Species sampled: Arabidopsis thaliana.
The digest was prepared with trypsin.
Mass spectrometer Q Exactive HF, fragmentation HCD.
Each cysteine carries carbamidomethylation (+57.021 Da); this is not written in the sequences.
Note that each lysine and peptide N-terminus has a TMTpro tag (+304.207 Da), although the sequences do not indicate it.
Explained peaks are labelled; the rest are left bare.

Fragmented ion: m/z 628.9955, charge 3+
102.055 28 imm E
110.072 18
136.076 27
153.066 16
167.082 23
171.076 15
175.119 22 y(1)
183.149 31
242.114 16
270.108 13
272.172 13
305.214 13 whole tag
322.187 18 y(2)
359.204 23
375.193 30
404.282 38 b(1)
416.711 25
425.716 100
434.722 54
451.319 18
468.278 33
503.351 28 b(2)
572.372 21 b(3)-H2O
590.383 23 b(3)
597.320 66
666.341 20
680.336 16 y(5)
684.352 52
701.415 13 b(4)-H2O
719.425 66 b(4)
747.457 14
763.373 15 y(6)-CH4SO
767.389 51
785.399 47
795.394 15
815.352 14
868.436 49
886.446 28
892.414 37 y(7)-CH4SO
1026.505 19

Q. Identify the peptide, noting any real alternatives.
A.
1) VVSEPIEM[Oxidation]TQEFR - 0.99

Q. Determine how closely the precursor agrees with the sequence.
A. The expected m/z is 628.9947, making the error +1.2 ppm.

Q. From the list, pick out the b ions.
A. b1, b2, b3 and b4.

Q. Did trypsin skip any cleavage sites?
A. No.

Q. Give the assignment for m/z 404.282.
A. That peak, m/z 404.282, is b(1): the first residue (V), charge 1+.